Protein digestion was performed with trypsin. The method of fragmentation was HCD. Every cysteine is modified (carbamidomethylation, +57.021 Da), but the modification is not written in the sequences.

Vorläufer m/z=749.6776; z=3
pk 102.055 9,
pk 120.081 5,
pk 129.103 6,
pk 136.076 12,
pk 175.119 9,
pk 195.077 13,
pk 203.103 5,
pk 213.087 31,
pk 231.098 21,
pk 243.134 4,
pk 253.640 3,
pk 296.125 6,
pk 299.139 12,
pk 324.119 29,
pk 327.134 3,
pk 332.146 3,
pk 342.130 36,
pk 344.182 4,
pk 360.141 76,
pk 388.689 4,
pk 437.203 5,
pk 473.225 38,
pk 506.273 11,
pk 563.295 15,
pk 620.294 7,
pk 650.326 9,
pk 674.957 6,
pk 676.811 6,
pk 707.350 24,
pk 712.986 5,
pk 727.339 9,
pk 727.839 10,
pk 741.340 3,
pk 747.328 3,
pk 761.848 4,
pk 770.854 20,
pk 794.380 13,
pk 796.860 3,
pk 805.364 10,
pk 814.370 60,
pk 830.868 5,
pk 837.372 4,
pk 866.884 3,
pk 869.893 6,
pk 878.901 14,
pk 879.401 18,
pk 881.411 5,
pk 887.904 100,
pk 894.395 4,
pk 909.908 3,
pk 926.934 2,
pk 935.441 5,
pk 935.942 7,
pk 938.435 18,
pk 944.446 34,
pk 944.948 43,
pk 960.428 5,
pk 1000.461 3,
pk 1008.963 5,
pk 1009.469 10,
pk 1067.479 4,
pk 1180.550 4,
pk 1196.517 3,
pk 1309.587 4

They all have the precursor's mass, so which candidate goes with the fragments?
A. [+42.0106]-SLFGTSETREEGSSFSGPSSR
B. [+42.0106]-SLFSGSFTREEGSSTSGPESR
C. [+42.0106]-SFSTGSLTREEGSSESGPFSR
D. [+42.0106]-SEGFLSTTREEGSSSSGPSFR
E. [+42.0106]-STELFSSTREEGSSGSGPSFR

[+42.0106]-STELFSSTREEGSSGSGPSFR, choice E.

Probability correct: 99%
Ion assignments: 887.904 y17(2+), 360.141 b3, 814.370 y16(2+), 944.948 y18(2+) 13C, 473.225 b4, 342.130 b3-18, 944.446 y18(2+), 213.087 b2-18, 707.350 y7, 231.098 b2, 879.401 y17-18(2+) 13C, 938.435 y10, 563.295 y5, 878.901 y17-18(2+), 794.380 y8, 506.273 y4, 805.364 y16-18(2+), 1009.469 y19(2+) 13C, 650.326 y6, 102.055 a1, 175.119 y1, 620.294 b5, 935.942 y18-18(2+) 13C, 676.811 y13(2+), 935.441 y18-18(2+), 1008.963 y19(2+), 881.411 y9, 203.103 a2, 120.081 imm(F), 243.134 internal EL, 1067.479 y11, 344.182 internal TEL, 1309.587 b11, 1180.550 b10, 388.689 y8-18(2+), 1000.461 y19-17(2+), 1196.517 y12, 332.146 a3, 253.640 y4(2+)